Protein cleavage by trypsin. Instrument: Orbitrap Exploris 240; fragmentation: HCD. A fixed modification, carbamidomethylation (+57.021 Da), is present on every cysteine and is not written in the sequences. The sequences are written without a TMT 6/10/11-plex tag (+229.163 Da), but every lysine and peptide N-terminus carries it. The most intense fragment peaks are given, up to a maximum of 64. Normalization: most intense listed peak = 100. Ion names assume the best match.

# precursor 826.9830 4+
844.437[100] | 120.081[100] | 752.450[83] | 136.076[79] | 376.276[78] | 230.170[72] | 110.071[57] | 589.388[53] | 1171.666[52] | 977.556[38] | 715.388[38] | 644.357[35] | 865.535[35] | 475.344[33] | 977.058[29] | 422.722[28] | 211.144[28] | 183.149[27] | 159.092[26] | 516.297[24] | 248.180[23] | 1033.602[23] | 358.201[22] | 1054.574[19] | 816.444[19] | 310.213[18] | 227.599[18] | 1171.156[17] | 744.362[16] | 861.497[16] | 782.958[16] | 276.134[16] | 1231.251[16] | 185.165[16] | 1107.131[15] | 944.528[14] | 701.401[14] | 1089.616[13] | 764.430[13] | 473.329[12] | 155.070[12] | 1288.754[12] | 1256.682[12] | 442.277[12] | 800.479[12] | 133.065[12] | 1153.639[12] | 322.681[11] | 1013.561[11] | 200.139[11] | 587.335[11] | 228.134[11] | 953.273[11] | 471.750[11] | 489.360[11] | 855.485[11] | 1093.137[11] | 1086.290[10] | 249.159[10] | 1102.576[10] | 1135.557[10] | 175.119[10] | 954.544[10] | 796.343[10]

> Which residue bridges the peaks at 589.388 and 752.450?
The distance between the peaks is 163.062, which fits the residue mass of tyrosine (Y), 163.063.

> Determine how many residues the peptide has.
23 residues.

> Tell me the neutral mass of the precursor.
First m/z − 1.00728, then × 4: 3303.903 Da.

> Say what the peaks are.
y1 = 376.276, y2 = 475.344, y3 = 589.388, y4 = 752.450, y5 = 865.535, y17(2+) = 1231.251, b3 = 516.297, b4 = 644.357, b5 = 715.388, b6 = 844.437, b8 = 1054.574, b9 = 1153.639, b14(2+) = 977.058, b15(2+) = 1033.602, b16(2+) = 1107.131, b17(2+) = 1171.156, a6 = 816.444, internal PL-CO = 183.149, internal QV-CO = 200.139, internal PL = 211.144, internal QV = 228.134, internal FQ = 276.134, internal PLV = 310.213, internal DLKD = 701.401, immonium F = 120.081, immonium Y = 136.076, whole tag = 230.170, b14(2+) iso1 = 977.556

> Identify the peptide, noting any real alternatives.
TGQQAEPLVVDLKDLFQVIYNVK (0.99)